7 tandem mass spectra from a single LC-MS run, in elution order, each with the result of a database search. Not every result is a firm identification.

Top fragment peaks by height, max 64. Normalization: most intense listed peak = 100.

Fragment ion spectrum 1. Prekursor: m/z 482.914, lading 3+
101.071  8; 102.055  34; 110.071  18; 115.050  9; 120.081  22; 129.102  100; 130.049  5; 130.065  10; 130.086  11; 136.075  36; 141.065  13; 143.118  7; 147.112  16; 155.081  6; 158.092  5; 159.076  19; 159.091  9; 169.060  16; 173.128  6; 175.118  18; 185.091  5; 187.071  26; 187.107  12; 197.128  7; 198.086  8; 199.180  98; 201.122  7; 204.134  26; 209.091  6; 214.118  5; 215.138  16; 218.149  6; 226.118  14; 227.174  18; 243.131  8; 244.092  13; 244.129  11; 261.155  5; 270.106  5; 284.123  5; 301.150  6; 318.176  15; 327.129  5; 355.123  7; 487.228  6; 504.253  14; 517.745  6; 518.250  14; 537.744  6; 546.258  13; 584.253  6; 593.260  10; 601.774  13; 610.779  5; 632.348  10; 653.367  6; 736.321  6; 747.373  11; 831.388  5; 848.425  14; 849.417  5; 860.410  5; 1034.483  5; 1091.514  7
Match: none found
Observed mass: 1445.720 Da

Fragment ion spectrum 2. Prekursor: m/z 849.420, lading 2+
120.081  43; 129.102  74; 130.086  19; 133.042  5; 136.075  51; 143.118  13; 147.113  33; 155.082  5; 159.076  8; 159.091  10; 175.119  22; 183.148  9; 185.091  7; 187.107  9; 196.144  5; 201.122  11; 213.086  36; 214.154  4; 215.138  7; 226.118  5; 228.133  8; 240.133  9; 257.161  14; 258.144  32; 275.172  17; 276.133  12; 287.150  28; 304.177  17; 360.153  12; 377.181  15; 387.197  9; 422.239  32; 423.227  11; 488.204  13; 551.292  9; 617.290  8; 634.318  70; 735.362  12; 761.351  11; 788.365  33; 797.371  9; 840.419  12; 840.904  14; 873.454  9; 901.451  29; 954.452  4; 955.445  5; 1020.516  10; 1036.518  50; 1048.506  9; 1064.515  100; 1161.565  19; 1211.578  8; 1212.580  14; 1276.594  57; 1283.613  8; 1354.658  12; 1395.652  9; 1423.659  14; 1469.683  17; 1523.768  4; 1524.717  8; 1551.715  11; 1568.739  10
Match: no reliable match
Observed mass: 1696.825 Da

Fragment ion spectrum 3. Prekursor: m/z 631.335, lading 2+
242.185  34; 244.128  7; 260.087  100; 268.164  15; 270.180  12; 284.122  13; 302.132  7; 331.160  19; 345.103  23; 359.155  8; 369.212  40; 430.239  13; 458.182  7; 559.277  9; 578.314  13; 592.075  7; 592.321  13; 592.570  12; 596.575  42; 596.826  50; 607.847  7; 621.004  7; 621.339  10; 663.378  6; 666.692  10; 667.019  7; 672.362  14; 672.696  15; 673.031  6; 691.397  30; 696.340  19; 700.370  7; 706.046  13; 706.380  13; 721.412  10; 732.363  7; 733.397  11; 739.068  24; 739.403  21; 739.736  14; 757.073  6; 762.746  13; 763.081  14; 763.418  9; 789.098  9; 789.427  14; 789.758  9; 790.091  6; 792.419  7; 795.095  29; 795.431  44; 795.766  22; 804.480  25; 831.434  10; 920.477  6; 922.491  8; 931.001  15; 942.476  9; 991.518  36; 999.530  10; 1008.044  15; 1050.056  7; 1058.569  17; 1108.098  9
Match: DNDLILH(+15.99)LHR
Estimated probability: 0.20
Not ruled out: DNDLILHLH(+15.99)R (prob. 0.15)
Too few site-determining ions to place the modification firmly.
Observed mass: 1260.655 Da
Explained peaks for the leading candidate: 345.103 b3, 458.182 b4, 578.314 y4, 691.397 y5, 804.480 y6

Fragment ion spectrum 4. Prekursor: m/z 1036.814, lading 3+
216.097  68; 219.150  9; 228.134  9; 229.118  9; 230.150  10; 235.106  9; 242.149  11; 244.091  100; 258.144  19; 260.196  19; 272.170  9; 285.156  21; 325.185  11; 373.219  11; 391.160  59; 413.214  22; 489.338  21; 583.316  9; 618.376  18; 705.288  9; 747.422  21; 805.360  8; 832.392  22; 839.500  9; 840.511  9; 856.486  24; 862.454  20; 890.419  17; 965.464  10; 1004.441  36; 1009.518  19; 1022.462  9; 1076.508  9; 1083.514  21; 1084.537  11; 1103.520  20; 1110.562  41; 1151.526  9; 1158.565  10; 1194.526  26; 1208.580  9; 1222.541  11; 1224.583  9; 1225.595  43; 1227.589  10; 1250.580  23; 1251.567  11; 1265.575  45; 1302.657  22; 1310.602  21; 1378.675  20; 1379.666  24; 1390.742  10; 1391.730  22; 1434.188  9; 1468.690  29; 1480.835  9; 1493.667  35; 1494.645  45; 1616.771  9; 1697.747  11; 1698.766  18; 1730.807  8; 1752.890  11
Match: (+57.02)-GEFVGDFRNDAIDFGWDTFDEETKLK
Estimated probability: 0.60
Not ruled out: GE(+57.02)FVGDFRNDAIDFGWDTFDEETKLK (prob. 0.10)
Too few site-determining ions to place the modification firmly.
Observed mass: 3107.420 Da
Explained peaks for the leading candidate: 216.097 a2, 229.118 int. ID, 230.150 int. TK, 244.091 b2, 260.196 y2, 391.160 b3, 489.338 y4, 618.376 y5, 747.422 y6, 862.454 y7, 1009.518 y8, 1110.562 y9, 1194.526 b10, 1208.580 y10-NH3, 1225.595 y10, 1468.690 y12, 1493.667 b13, 1697.747 b15, 1730.807 y14

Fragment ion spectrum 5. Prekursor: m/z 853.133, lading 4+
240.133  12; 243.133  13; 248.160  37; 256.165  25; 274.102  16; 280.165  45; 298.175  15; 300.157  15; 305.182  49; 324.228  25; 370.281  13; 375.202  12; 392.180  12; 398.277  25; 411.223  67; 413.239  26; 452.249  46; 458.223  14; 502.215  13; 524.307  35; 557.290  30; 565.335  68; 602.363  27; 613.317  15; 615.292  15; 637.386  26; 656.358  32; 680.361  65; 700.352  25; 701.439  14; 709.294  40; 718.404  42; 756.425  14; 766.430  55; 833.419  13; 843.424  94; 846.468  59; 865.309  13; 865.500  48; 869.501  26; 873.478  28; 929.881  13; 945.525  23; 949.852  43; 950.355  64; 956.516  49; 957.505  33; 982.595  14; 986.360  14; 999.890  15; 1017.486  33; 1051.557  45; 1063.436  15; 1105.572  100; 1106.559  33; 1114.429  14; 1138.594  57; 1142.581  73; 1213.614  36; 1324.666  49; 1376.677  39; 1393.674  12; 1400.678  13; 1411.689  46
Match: KVAVFGVGDQQSYGDNFC(+57.02)DAAGELYDLFSAK, carrying a potassium ion in place of a proton (+37.956 Da) at an undetermined site
Estimated probability: 0.40
Not ruled out: none found
Observed mass: 3408.503 Da
Explained peaks: 300.157 int. GEL, 305.182 y3, 370.281 a4, 375.202 int. AVFG, 392.180 int. LYD, 398.277 b4, 452.249 y4, 565.335 y5, 602.363 b6, 680.361 y6, 700.352 y13^2+, 701.439 b7, 843.424 y7, 873.478 b9, 956.516 y8, 1063.436 b19^2+, 1142.581 y10, 1213.614 y11

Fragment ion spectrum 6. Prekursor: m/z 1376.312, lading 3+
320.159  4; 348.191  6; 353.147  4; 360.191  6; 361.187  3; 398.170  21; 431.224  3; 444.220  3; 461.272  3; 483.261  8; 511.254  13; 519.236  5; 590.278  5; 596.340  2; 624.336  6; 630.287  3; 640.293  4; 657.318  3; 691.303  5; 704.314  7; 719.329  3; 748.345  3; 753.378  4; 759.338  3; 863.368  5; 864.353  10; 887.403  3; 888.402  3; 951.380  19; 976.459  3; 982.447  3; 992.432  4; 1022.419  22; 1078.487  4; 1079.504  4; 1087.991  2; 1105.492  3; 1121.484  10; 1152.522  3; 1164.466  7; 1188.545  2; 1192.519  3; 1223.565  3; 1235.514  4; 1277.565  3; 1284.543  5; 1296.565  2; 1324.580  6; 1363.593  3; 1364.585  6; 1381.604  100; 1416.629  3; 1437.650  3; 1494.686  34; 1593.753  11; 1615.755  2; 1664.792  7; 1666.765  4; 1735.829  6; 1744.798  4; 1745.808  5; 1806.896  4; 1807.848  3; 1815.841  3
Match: YAYIIENDGFTEKAEAEGATFAAAVLPYVASC(+57.02)NAED(+57.02)AK
Estimated probability: 0.35
Not ruled out: YAYIIENDGFTEKAEAEGATFAAAVLPYVASC(+57.02)NAE(+57.02)DAK (prob. 0.35)
Too few site-determining ions to place the modification firmly.
Observed mass: 4125.914 Da
Explained peaks for the leading candidate: 320.159 int. ATF, 348.191 int. AYI, 360.191 int. PYV, 361.187 int. FAAA, 398.170 b3, 431.224 int. PYVA, 461.272 int. AYII, 483.261 a4, 511.254 b4, 519.236 y4, 590.278 y5, 596.340 a5, 624.336 b5, 691.303 y12^2+, 704.314 y6, 753.378 b6, 864.353 y7, 951.380 y8, 982.447 b8, 1022.419 y9, 1078.487 b20-H2O^2+, 1121.484 y10, 1152.522 b21-NH3^2+, 1223.565 b23-NH3^2+, 1284.543 y11, 1363.593 y12-H2O, 1364.585 y12-NH3, 1381.604 y12, 1416.629 b12, 1494.686 y13, 1593.753 y14, 1615.755 b14, 1664.792 y15, 1735.829 y16, 1744.798 b15, 1745.808 b15 isotope, 1815.841 b16

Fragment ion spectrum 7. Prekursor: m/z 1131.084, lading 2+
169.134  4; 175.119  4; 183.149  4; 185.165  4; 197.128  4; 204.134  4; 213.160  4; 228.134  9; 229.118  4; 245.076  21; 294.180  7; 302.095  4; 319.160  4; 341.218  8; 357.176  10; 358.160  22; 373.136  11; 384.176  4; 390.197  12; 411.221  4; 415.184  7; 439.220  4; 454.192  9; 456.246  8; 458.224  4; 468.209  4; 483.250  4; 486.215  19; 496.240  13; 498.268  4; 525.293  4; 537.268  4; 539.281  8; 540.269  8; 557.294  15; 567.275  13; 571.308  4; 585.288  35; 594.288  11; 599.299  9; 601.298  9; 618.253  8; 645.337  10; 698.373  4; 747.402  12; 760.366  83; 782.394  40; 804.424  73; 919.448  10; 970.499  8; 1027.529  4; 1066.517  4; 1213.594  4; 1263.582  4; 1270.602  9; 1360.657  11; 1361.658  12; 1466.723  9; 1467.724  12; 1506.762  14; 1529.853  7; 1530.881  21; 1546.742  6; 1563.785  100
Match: EDLVGAIPPVGFFDPLGFAD(+57.02)K
Estimated probability: 0.70
Not ruled out: EDLVGAIPPVGFFDPLGFADK(+57.02) (prob. 0.05)
Too few site-determining ions to place the modification firmly.
Observed mass: 2260.153 Da
Explained peaks for the leading candidate: 169.134 int. PV-CO, 185.165 int. LV-CO, 197.128 int. PV, 213.160 int. LV, 228.134 int. VGA, 229.118 int. DL, 245.076 b2, 294.180 int. PPV, 319.160 y2, 341.218 int. LVGA, 358.160 b3, 390.197 y3, 439.220 b4-H2O, 496.240 b5-H2O, 498.268 int. PPVGF, 537.268 y4, 557.294 a6, 567.275 b6-H2O, 585.288 b6, 594.288 y5, 645.337 int. PPVGFF, 698.373 b7, 782.394 y14^2+, 804.424 y7, 919.448 y8, 1066.517 y9, 1213.594 y10, 1270.602 y11, 1466.723 y13, 1467.724 y13 isotope, 1546.742 y14-NH3, 1563.785 y14

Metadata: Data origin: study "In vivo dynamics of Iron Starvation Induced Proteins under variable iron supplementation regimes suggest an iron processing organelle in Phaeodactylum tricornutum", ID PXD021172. Biological source: Phaeodactylum tricornutum. Conditions of this sample: material: cells. Peptides were produced with trypsin as the protease. Note that the instrument was Q Exactive Plus.